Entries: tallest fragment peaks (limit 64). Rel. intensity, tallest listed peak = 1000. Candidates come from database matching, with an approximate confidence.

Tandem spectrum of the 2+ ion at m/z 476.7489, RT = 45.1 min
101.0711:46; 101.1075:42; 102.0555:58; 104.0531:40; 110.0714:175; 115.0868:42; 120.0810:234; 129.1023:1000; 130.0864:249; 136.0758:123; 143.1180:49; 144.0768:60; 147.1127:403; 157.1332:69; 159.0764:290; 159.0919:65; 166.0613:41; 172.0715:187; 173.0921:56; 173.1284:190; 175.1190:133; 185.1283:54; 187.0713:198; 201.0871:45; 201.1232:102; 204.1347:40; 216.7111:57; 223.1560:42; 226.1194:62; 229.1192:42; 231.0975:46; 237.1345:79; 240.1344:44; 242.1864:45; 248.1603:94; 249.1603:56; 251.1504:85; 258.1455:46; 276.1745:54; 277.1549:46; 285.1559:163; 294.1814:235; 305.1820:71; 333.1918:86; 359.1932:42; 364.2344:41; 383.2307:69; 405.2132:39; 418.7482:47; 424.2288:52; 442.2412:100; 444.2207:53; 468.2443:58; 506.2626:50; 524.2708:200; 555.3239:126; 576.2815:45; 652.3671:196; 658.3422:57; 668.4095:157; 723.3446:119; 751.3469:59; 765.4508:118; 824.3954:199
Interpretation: KTFDQWK [0.99]
Mods: none
Calculated monoisotopic mass: 951.4814 Da
Matched intensity: 35%
Source protein: Dynamin-like GTPase OPA1, mitochondrial (OPA1, O60313)
Measured neutral mass: 951.483 Da
What each peak is:
147.1127,y1
333.1918,y2
576.2815,y4
723.3446,y5
824.3954,y6
129.1023,y1-H2O
130.0864,y1-NH3
444.2207,y3-NH3
101.1075,a1
101.0711,immonium Q
120.0810,immonium F
159.0919,immonium W
Probable co-eluting peptide: DALKTEFK (2+), giving b2 187.0713, y2 294.1814, y4 524.2708, y5 652.3671, b6 658.3422, y6 765.4508

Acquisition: The sample originates from Homo sapiens. Sample details: material: brain tissue; clinical group: idiopathic Parkinson's disease. Protease for the digest: trypsin. Setup: Q Exactive HF, HCD.